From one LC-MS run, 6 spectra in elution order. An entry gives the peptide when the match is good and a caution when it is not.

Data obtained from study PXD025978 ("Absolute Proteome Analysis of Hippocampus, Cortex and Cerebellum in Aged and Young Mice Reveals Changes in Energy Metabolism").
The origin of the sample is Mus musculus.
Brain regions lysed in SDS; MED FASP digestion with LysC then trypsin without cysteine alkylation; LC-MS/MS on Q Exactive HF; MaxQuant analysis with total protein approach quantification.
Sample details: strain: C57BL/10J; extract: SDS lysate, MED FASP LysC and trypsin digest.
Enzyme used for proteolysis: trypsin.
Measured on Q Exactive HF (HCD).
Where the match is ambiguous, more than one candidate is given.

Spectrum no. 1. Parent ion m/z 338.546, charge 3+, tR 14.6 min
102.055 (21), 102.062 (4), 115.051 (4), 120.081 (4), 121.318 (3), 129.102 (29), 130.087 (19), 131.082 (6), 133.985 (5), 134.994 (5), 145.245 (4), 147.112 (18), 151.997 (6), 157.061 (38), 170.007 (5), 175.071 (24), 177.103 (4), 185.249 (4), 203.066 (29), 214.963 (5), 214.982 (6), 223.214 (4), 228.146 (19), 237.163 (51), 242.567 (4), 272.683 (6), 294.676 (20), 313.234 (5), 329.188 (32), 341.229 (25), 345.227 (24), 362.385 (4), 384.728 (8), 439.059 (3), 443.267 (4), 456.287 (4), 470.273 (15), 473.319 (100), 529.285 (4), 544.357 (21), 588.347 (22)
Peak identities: 473.319 (y4), 237.163 (y4²⁺), 129.102 (y1-H2O), 341.229 (b3), 544.357 (y5), 102.055 (imm. E), 228.146 (b2), 130.087 (y1-NH3), 147.112 (y1), 470.273 (b4), 384.728 (b7²⁺), 272.683 (y5²⁺), 313.234 (a3)
Sequences that fit:
1) RALEAARVK	90%
From protein: Complex III assembly factor LYRM7 (Lyrm7, Q9DA03)
Species: Mus musculus
Order taken from the database: R1-A2, A6-R7

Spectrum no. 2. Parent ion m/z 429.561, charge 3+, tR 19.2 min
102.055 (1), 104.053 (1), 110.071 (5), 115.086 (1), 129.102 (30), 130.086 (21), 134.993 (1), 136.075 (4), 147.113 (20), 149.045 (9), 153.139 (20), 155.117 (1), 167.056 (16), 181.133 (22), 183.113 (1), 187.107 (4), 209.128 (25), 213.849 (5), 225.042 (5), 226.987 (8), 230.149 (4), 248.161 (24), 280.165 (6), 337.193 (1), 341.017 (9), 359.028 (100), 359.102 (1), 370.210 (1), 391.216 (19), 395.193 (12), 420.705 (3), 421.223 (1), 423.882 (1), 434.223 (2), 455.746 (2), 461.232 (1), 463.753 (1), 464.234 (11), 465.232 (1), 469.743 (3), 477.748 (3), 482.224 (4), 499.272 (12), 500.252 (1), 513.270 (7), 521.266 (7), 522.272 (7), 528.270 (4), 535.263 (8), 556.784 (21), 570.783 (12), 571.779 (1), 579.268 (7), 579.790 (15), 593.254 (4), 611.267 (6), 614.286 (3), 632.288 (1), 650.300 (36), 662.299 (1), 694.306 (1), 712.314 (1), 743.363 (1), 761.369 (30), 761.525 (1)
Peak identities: 129.102 (y1-H2O), 130.086 (y1-NH3), 147.113 (y1), 391.216 (y10³⁺), 570.783 (b10²⁺), 535.263 (b9²⁺), 528.270 (y9-NH3²⁺), 187.107 (a2), 614.286 (b5), 469.743 (b8²⁺), 434.223 (b7²⁺), 423.882 (precursor-NH3³⁺), 102.055 (imm. E), 500.252 (b4), 337.193 (y6²⁺), 461.232 (b8-NH3²⁺), 104.053 (imm. M), 694.306 (b6-NH3)
Sequences that fit:
1) DVRENPRAMAK	85%
From protein: Hypoxia up-regulated protein 1 (Hyou1, Q9JKR6)
Species: Mus musculus
Order taken from the database: V2-E4, P6-R7

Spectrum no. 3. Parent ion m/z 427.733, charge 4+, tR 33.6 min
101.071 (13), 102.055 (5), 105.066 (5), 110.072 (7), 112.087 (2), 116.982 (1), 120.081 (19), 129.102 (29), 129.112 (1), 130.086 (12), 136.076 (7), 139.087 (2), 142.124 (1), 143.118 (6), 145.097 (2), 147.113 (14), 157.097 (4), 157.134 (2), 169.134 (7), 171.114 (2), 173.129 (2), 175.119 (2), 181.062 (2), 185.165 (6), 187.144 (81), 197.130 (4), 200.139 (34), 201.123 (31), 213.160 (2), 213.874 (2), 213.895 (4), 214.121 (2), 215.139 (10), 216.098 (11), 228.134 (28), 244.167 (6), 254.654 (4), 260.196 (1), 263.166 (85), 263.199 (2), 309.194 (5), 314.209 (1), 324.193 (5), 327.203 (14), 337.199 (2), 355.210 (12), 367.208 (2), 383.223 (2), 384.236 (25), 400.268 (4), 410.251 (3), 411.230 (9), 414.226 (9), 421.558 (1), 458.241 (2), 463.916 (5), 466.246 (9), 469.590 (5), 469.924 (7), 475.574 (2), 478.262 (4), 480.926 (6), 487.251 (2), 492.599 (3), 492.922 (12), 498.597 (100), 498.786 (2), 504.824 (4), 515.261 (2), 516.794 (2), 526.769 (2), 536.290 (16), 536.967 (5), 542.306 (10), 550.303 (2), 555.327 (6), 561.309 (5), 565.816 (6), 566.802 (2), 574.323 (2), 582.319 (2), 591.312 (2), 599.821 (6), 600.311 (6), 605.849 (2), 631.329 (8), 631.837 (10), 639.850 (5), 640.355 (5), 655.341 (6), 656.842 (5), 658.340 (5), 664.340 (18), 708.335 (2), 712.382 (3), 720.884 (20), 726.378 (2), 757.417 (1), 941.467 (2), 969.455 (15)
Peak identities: 498.597 (y12³⁺), 263.166 (y4²⁺), 187.144 (a2), 201.123 (LS internal), 384.236 (y6²⁺), 536.290 (y13³⁺), 101.071 (imm. Q), 216.098 (SQ internal), 215.139 (b2), 631.329 (y10-NH3²⁺), 469.924 (y11³⁺ 13C), 110.072 (imm. H), 565.816 (y9-NH3²⁺), 102.055 (imm. E), 640.355 (y10²⁺ 13C), 469.590 (y11³⁺), 639.850 (y10²⁺), 254.654 (y4-NH3²⁺), 197.130 (b2-H2O), 941.467 (b8), 383.223 (y9³⁺), 574.323 (y9²⁺), 173.129 (LS-CO internal), 112.087 (imm. R-NH3), 129.112 (imm. R)
Sequences that fit:
1) TLSQMSHRLEPRRP	65%

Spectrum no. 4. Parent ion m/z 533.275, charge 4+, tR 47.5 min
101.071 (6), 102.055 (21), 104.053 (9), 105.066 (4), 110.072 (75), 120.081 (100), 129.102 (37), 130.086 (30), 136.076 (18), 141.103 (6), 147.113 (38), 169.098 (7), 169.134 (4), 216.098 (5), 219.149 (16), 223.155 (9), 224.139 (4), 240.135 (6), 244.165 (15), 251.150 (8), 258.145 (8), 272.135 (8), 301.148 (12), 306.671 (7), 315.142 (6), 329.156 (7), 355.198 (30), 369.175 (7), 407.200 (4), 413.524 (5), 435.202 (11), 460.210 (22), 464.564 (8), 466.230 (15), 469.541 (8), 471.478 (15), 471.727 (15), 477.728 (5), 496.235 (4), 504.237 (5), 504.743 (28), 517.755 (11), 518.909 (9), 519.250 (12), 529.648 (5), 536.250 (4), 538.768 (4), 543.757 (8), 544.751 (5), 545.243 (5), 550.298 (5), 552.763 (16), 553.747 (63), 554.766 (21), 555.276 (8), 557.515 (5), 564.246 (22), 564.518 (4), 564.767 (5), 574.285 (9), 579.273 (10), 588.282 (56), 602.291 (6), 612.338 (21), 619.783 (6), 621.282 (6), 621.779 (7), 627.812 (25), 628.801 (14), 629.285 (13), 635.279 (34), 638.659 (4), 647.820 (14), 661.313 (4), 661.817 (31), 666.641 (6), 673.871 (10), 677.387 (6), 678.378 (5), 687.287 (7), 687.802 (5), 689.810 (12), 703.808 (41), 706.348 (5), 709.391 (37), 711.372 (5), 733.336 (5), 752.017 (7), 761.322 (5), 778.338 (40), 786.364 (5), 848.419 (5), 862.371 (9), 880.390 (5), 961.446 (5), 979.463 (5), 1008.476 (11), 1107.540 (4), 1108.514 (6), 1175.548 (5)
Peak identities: -
Sequences that fit: unassigned

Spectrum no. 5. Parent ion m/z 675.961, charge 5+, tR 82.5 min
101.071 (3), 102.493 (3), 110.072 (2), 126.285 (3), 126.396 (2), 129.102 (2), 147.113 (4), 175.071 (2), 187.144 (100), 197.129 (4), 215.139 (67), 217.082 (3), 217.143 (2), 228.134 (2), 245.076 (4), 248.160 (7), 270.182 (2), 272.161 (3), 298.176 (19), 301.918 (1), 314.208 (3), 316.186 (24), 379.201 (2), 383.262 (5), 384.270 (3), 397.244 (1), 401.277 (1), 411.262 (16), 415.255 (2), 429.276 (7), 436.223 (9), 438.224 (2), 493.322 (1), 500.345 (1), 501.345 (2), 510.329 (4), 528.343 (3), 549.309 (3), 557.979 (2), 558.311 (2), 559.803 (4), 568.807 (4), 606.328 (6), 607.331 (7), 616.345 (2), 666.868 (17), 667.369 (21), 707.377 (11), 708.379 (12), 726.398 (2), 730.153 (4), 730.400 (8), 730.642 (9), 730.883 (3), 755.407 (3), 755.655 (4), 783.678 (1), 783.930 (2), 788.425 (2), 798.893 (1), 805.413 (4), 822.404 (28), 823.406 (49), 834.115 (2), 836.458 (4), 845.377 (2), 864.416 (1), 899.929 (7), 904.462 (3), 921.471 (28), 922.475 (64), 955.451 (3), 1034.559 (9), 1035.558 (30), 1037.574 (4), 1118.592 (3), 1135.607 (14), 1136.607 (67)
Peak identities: -
Sequences that fit: no reliable match
Some peaks fit a peptide that may have been co-isolated: TLTIVDTGIGMTK, charge 2, m/z 675.37; its peaks: 147.113 (y1), 215.139 (b2), 248.160 (y2), 316.186 (b3), 379.201 (y3), 436.223 (y4), 528.343 (b5), 549.309 (y5), 606.328 (y6), 707.377 (y7), 822.404 (y8), 921.471 (y9), 1034.559 (y10), 1135.607 (y11)

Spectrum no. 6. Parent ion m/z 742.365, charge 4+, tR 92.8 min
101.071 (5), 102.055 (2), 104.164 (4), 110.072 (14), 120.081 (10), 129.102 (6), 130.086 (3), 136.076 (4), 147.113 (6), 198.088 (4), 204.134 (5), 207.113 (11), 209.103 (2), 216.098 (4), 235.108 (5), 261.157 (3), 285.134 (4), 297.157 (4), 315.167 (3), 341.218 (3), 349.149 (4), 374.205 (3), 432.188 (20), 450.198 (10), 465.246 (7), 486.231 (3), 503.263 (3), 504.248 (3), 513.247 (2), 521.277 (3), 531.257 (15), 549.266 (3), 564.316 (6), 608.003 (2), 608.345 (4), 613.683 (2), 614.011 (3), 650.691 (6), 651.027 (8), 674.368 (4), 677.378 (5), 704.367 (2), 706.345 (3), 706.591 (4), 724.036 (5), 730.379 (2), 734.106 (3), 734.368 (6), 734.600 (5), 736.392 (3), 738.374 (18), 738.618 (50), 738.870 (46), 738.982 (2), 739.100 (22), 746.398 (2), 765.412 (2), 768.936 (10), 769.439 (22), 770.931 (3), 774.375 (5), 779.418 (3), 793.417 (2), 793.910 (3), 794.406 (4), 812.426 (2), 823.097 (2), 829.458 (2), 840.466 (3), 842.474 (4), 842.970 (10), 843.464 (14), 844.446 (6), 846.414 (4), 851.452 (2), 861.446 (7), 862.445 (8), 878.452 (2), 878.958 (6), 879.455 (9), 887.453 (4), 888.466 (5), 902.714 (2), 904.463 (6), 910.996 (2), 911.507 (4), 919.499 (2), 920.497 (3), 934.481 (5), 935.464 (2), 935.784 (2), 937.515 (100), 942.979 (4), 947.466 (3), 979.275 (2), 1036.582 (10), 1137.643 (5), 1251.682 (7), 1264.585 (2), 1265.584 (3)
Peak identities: -
Sequences that fit: none found
Some peaks fit a peptide that may have been co-isolated: SSRSQLDLFDDVGTFASGPPK, charge 3, m/z 742.04; its peaks: 147.113 (y1), 341.218 (y3), 774.375 (b7), 861.446 (y9), 887.453 (b8), 1264.585 (b11)